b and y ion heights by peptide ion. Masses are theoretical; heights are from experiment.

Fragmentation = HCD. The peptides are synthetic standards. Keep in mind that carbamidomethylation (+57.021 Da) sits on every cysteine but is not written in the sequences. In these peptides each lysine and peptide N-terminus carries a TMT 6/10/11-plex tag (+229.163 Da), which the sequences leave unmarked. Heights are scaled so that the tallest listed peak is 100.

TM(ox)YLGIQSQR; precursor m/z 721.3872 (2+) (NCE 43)
175.119: 100 <y1>
303.178: 18 <y2>
331.218: 60 <b1>
390.210: 17 <y3>
478.253: 13 <b2>
518.268: 13 <y4>
631.352: 6 <y5>
641.317: 10 <b3>
688.374: 27 <y6>
754.401: 5 <b4>
801.458: 13 <y7>
811.422: 13 <b5>
924.506: 3 <b6>
964.521: 12 <y8>

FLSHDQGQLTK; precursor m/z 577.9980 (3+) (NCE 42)
239.165: 1 <y2++>
357.710: 22 <b4++>
376.276: 57 <y1>
377.239: 46 <b1>
415.224: 67 <b5++>
477.323: 79 <y2>
479.253: 15 <b6++>
490.323: 57 <b2>
507.764: 17 <b7++>
571.793: 3 <b8++>
577.355: 100 <b3>
590.407: 35 <y3>
714.414: 6 <b4>
718.466: 6 <y4>
775.488: 15 <y5>
829.441: 15 <b5>
903.546: 2 <y6>
1014.521: 1 <b7>
1018.573: 2 <y7>

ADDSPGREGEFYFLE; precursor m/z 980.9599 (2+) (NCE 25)
148.060: 1 <y1>
261.145: 5 <y2>
301.207: 7 <b1>
408.213: 3 <y3>
416.234: 34 <b2>
464.738: 1 <b7++>
529.259: 4 <b8++>
531.261: 100 <b3>
557.770: 1 <b9++>
571.276: 2 <y4>
618.293: 10 <b4>
622.291: 14 <b10++>
695.825: 6 <b11++>
777.357: 19 <b12++>
850.891: 37 <b13++>
907.433: 56 <b14++>
928.469: 1 <b7>
1057.511: 2 <b8>
1430.659: 10 <y12>
1545.686: 2 <y13>

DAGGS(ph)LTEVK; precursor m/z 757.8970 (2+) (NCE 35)
345.197: 68 <b1>
376.276: 100 <y1>
416.234: 28 <b2>
473.256: 17 <b3>
475.344: 48 <y2>
530.277: 16 <b4>
604.387: 18 <y3>
705.434: 23 <y4>
818.518: 16 <y5>
1042.538: 6 <y7>

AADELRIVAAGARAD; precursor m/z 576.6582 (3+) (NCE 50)
134.045: 12 <y1>
205.082: 11 <y2>
301.207: 29 <b1>
361.183: 4 <y3>
372.244: 21 <b2>
432.220: 3 <y4>
443.253: 17 <b6++>
487.271: 100 <b3>
489.242: 10 <y5>
499.795: 6 <b7++>
500.288: 2 <y10++>
549.329: 8 <b8++>
556.830: 7 <y11++>
560.279: 15 <y6>
584.848: 11 <b9++>
616.314: 67 <b4>
620.367: 5 <b10++>
621.352: 4 <y12++>
631.316: 29 <y7>
648.877: 10 <b11++>
684.396: 3 <b12++>
714.384: 2 <y14++>
729.398: 12 <b5>
730.384: 27 <y8>
843.468: 15 <y9>

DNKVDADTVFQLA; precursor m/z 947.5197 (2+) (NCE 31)
203.139: 2 <y2>
331.198: 2 <y3>
345.197: 5 <b1>
478.266: 2 <y4>
551.319: 2 <b6++>
608.832: 40 <b7++>
659.356: 31 <b8++>
708.890: 54 <b9++>
782.425: 56 <b10++>
816.498: 2 <b3>
846.454: 100 <b11++>
902.996: 23 <b12++>
915.566: 3 <b4>
1030.593: 6 <b5>
1216.657: 4 <b7>
1317.705: 4 <b8>
1416.773: 6 <b9>
1563.842: 4 <b10>

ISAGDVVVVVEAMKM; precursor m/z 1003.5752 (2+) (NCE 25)
343.254: 59 <b1>
430.286: 20 <b2>
501.323: 22 <b3>
507.316: 23 <y2>
558.345: 12 <b4>
638.357: 15 <y3>
673.372: 92 <b5>
709.394: 29 <y4>
772.440: 29 <b6>
838.436: 24 <y5>
871.509: 39 <b7>
929.050: 100 <b14++>
937.505: 28 <y6>
970.577: 38 <b8>
1036.573: 29 <y7>
1069.646: 21 <b9>
1135.642: 21 <y8>
1168.714: 12 <b10>
1234.710: 14 <y9>
1297.756: 11 <b11>
1333.778: 25 <y10>
1368.794: 4 <b12>
1505.827: 5 <y12>
1663.896: 8 <y14>